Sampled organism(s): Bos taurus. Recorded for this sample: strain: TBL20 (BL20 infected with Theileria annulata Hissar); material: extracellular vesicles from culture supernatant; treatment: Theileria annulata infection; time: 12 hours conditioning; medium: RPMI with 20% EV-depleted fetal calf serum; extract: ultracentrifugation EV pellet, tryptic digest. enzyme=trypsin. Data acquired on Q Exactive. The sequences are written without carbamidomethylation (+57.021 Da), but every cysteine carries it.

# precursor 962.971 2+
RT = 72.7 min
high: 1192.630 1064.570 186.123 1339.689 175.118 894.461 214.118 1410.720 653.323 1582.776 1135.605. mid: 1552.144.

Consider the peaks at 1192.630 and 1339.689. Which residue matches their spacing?
The peaks are 147.059 apart, matching phenylalanine (F) with residue mass 147.068.

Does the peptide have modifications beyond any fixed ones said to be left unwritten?
Negative.

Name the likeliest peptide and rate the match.
NVEGDAFGAGLLQSYLDR (very high, 99%)

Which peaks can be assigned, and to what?
1192.630 (y(11)); 1064.570 (y(9)); 186.123 (a(2)); 1339.689 (y(12)); 175.118 (y(1)); 894.461 (y(7)); 214.118 (b(2)); 1410.720 (y(13)); 653.323 (y(5)); 1582.776 (y(15)); 1135.605 (y(10))

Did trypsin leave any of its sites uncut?
No site was missed.

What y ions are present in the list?
y1, y5, y7, y9, y10, y11, y12, y13 and y15.

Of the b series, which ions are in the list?
b2.

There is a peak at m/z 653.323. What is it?
That's y(5) at m/z 653.323, in other words the last 5 residues (SYLDR), charge 1+.